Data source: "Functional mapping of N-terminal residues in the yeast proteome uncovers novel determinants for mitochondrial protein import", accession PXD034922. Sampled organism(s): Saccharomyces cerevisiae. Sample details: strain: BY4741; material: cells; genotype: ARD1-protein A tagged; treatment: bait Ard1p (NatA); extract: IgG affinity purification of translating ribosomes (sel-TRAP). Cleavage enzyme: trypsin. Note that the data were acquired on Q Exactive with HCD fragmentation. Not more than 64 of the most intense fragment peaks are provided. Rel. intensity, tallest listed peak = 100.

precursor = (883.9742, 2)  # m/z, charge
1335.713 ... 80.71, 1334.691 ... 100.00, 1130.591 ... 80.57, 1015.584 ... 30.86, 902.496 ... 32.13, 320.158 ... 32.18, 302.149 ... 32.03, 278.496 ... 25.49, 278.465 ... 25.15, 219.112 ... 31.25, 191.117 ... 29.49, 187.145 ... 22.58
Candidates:
1. AFTLGFDLDDSIALLR [0.90]
Formula: C81H127N19O25; Theoretical neutral mass: 1765.9251 Da; Explained intensity: 71%; Cleavages seen: 6 of 15; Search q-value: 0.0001; From protein: Pre-rRNA-processing protein PNO1 (PNO1, Q99216); Position in protein: 161-176; Protein's organism: Saccharomyces cerevisiae; Precursor neutral mass: 1765.934 Da
Ions assigned: 1334.69 [y12], 1130.59 [y10], 320.16 [b3], 902.50 [y8], 302.15 [b3-H2O], 219.11 [b2], 1015.58 [y9], 191.12 [a2]